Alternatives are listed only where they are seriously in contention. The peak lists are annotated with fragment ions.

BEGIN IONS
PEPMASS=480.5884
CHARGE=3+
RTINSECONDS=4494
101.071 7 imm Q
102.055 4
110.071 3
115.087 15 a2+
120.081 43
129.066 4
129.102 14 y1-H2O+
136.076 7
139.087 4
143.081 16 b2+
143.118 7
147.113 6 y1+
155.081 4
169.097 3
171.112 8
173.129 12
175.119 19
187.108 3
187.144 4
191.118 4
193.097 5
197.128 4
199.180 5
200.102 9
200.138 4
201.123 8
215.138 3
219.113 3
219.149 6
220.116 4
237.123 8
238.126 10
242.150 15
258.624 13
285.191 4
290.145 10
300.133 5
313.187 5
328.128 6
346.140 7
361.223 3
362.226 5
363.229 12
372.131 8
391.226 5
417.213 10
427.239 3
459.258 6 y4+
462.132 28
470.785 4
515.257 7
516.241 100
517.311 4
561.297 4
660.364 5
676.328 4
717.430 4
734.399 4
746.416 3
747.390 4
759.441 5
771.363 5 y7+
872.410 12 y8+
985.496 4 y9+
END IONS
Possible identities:
  AAAGALITN(-17.03)TNSQPK (confidence 0.20)
  AAAGALITNTN(-17.03)SQPK (confidence 0.20)
Too few site-determining ions to place the modification firmly.
Precursor neutral mass: 1438.743 Da

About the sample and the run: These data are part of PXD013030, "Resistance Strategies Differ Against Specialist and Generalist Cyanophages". Sample conditions: organism: Synechococcus; treatment: cyanophage infection. Protease used: trypsin. Spectra were acquired by HCD fragmentation; the instrument was Q Exactive.